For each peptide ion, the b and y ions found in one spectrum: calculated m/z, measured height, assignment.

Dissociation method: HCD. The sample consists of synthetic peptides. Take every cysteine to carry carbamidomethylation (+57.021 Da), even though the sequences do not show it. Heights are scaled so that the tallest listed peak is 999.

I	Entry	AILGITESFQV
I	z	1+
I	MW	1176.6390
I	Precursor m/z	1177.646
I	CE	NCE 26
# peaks
	355.234 (689) (b4+)
	468.318 (999) (b5+)
	569.366 (270) (b6+)
	698.408 (649) (b7+)
	710.336 (569) (y6+)
	785.440 (879) (b8+)
	880.441 (350) (y8+)
	932.509 (709) (b9+)
	993.525 (430) (y9+)
	1060.567 (609) (b10+)

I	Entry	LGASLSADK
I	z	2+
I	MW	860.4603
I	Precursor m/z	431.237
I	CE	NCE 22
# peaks
	147.113 (50) (y1+)
	171.113 (889) (b2+)
	242.150 (270) (b3+)
	262.140 (50) (y2+)
	329.182 (90) (b4+)
	333.177 (60) (y3+)
	346.185 (100) (y7++)
	374.695 (10) (y8++)
	420.209 (270) (y4+)
	442.266 (40) (b5+)
	533.293 (180) (y5+)
	620.325 (380) (y6+)
	691.362 (529) (y7+)
	715.362 (20) (b8+)
	748.384 (999) (y8+)

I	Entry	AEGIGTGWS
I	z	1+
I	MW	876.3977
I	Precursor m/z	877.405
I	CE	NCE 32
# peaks
	201.087 (340) (b2+)
	258.108 (999) (b3+)
	292.129 (460) (y2+)
	349.151 (120) (y3+)
	371.193 (120) (b4+)
	428.214 (90) (b5+)
	450.198 (160) (y4+)
	507.220 (280) (y5+)
	529.262 (110) (b6+)
	586.283 (120) (b7+)
	620.304 (100) (y6+)
	677.325 (110) (y7+)
	772.362 (130) (b8+)

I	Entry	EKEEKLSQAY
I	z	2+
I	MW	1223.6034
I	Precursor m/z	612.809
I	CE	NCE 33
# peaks
	182.081 (999) (y1+)
	253.118 (509) (y2+)
	258.145 (120) (b2+)
	381.177 (80) (y3+)
	387.187 (230) (b3+)
	516.230 (130) (b4+)
	522.272 (190) (b9++)
	548.288 (270) (y9++)
	581.293 (120) (y5+)
	644.325 (130) (b5+)
	709.388 (200) (y6+)
	757.409 (210) (b6+)
	838.430 (220) (y7+)
	844.441 (90) (b7+)
	967.473 (569) (y8+)
	972.500 (170) (b8+)
	1043.537 (150) (b9+)

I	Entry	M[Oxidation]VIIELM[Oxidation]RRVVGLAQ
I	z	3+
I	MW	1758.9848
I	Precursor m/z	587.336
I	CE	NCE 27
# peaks
	147.076 (340) (y1+)
	218.114 (130) (y2+)
	247.111 (180) (b2+)
	360.195 (130) (b3+)
	579.842 (40) (y10++)
	587.825 (20) (b9++)
	644.364 (70) (y11++)
	686.894 (10) (b11++)
	700.906 (410) (y12++)
	715.406 (20) (b6+)
	757.448 (999) (y13++)
	771.947 (190) (b13++)
	806.982 (120) (y14++)
	807.465 (500) (b14++)

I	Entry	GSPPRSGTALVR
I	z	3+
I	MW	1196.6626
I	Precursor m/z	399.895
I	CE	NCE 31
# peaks
	145.061 (110) (b2+)
	175.119 (110) (y1+)
	274.187 (30) (y2+)
	352.208 (150) (y7++)
	387.271 (30) (y3+)
	430.259 (40) (y8++)
	458.309 (30) (y4+)
	478.785 (959) (y9++)
	527.312 (999) (y10++)
	703.410 (40) (y7+)

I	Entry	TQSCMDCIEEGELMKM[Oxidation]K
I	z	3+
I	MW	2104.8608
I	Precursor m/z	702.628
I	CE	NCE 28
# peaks
	147.113 (42) (y1+)
	230.114 (500) (b2+)
	294.148 (69) (y2+)
	317.146 (55) (b3+)
	422.243 (55) (y3+)
	426.720 (28) (y7++)
	491.241 (14) (y8++)
	553.284 (55) (y4+)
	666.368 (42) (y5+)
	692.319 (83) (y11++)
	749.833 (125) (y12++)
	795.410 (14) (y6+)
	815.353 (139) (y13++)
	852.432 (97) (y7+)
	883.274 (28) (b7+)
	895.369 (153) (y14++)
	906.867 (250) (b15++)
	938.885 (999) (y15++)
	981.474 (83) (y8+)
	1110.517 (83) (y9+)
	1223.601 (28) (y10+)
	1383.632 (28) (y11+)
	1498.659 (14) (y12+)

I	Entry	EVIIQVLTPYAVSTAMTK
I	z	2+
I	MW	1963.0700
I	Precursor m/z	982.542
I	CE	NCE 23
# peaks
	229.118 (118) (b2+)
	342.202 (323) (b3+)
	379.201 (29) (y3+)
	455.286 (206) (b4+)
	583.345 (235) (b5+)
	638.318 (88) (y6+)
	682.413 (588) (b6+)
	737.386 (29) (y7+)
	795.497 (353) (b7+)
	811.945 (88) (y15++)
	896.545 (500) (b8+)
	1068.539 (999) (y10+)
	1169.587 (705) (y11+)
	1282.671 (588) (y12+)
	1381.740 (264) (y13+)
	1509.798 (176) (y14+)

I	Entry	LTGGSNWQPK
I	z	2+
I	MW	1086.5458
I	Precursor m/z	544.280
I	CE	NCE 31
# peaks
	147.113 (60) (y1+)
	215.139 (270) (b2+)
	244.166 (360) (y2+)
	372.224 (60) (y3+)
	487.738 (80) (y9++)
	558.303 (80) (y4+)
	672.346 (80) (y5+)
	759.378 (80) (y6+)
	816.400 (160) (y7+)
	873.421 (999) (y8+)
	974.469 (370) (y9+)

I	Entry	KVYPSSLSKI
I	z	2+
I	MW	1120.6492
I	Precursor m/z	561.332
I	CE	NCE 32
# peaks
	132.102 (77) (y1+)
	228.171 (138) (b2+)
	260.197 (184) (y2+)
	347.229 (138) (y3+)
	366.219 (61) (y7++)
	391.234 (277) (b3+)
	447.750 (61) (y8++)
	460.313 (31) (y4+)
	547.345 (77) (y5+)
	575.319 (15) (b5+)
	634.377 (92) (y6+)
	662.351 (61) (b6+)
	731.430 (999) (y7+)
	775.435 (154) (b7+)
	862.467 (200) (b8+)
	894.493 (830) (y8+)
	990.562 (61) (b9+)
	993.562 (169) (y9+)

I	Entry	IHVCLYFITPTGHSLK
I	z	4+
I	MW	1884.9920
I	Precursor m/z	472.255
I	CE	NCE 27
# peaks
	147.113 (60) (y1+)
	251.150 (110) (b2+)
	255.628 (40) (b4++)
	260.197 (20) (y2+)
	312.170 (30) (b5++)
	321.682 (40) (y6++)
	347.229 (30) (y3+)
	350.219 (120) (b3+)
	367.541 (50) (y10+++)
	370.208 (999) (y7++)
	393.702 (30) (b6++)
	420.732 (769) (y8++)
	421.896 (10) (y11+++)
	467.236 (10) (b7++)
	477.274 (80) (y9++)
	484.288 (30) (y4+)
	510.249 (480) (b4+)
	541.309 (110) (y5+)
	550.809 (170) (y10++)
	623.333 (879) (b5+)
	632.340 (30) (y11++)
	642.357 (210) (y6+)
	739.410 (899) (y7+)
	770.392 (10) (b13++)
	786.397 (420) (b6+)
	840.457 (509) (y8+)
	933.465 (160) (b7+)
	953.541 (60) (y9+)
	1046.549 (10) (b8+)

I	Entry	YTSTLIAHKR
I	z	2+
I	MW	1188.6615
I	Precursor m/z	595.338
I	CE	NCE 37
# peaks
	175.119 (460) (y1+)
	265.118 (310) (b2+)
	303.214 (130) (y2+)
	312.701 (70) (y5++)
	369.243 (100) (y6++)
	419.767 (70) (y7++)
	440.273 (230) (y3+)
	453.198 (70) (b4+)
	463.283 (150) (y8++)
	511.310 (819) (y4+)
	513.806 (130) (y9++)
	624.394 (749) (y5+)
	737.478 (559) (y6+)
	838.526 (440) (y7+)
	925.558 (999) (y8+)
	1026.605 (260) (y9+)

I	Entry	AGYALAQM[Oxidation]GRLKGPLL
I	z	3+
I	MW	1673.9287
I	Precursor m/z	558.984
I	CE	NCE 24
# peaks
	129.066 (40) (b2+)
	132.102 (20) (y1+)
	292.129 (300) (b3+)
	363.166 (200) (b4+)
	399.260 (30) (y4+)
	427.285 (20) (y8++)
	476.250 (90) (b5+)
	500.802 (40) (y9++)
	547.287 (40) (b6+)
	564.832 (200) (y10++)
	600.350 (819) (y11++)
	656.892 (999) (y12++)
	692.411 (899) (y13++)
	772.424 (20) (b15++)
	773.942 (160) (y14++)
	802.453 (150) (y15++)

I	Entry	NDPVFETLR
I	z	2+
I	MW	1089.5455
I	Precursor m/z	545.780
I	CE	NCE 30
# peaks
	175.119 (50) (y1+)
	230.077 (230) (b2+)
	288.203 (20) (y2+)
	327.130 (90) (b3+)
	389.251 (100) (y3+)
	426.198 (10) (b4+)
	431.245 (819) (y7++)
	488.759 (30) (y8++)
	518.293 (180) (y4+)
	665.362 (999) (y5+)
	764.430 (320) (y6+)
	861.483 (949) (y7+)
	976.510 (20) (y8+)